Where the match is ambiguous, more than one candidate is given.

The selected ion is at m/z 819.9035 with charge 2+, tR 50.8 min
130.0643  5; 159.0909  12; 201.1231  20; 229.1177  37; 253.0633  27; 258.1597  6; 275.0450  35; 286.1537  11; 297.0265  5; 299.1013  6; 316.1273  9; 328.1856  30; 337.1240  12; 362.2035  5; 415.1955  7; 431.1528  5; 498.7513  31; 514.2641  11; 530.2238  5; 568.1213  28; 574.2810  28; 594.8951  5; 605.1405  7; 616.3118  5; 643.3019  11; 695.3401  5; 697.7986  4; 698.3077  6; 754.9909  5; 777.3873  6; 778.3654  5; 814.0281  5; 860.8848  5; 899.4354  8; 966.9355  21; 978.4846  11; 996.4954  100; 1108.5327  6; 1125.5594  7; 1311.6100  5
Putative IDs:
* DIVWEPPVEPDNTK: 99%
Modified residues: none
Intensity explained: 61%
Cleavages seen: 7 of 13
Protein match: Inter alpha-trypsin inhibitor, heavy chain 4 (Itih4, A6X935)
Residues: 893-906
Protein's organism: Mus musculus
Precursor neutral mass: 1637.792 Da
Residues the ladder does not order: D1-I2, P7-E9, P10-D11, N12-K14
Assigned peaks:
362.2035: y3
574.2810: y5
899.4354: y8
996.4954: y9
498.7513: y9++
1311.6100: y11
229.1177: b2
328.1856: b3
514.2641: b4
643.3019: b5
978.4846: y9-H2O
201.1231: a2
258.1597: VW-CO internal
286.1537: VW internal
316.1273: WE internal
415.1955: VWE internal
159.0909: imm. W

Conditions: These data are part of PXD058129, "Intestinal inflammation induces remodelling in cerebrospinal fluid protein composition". Taxon: Mus musculus. Mice with colitis induced by dextran sodium sulfate were compared with control mice to test how peripheral intestinal inflammation changes cerebrospinal fluid protein composition. Label-free proteomics was run on single-animal CSF samples. Experimental condition: material: cerebrospinal fluid; extract: ENRICH-iST bead enrichment. Protein cleavage by trypsin. Tandem mass spectra were obtained on Q Exactive.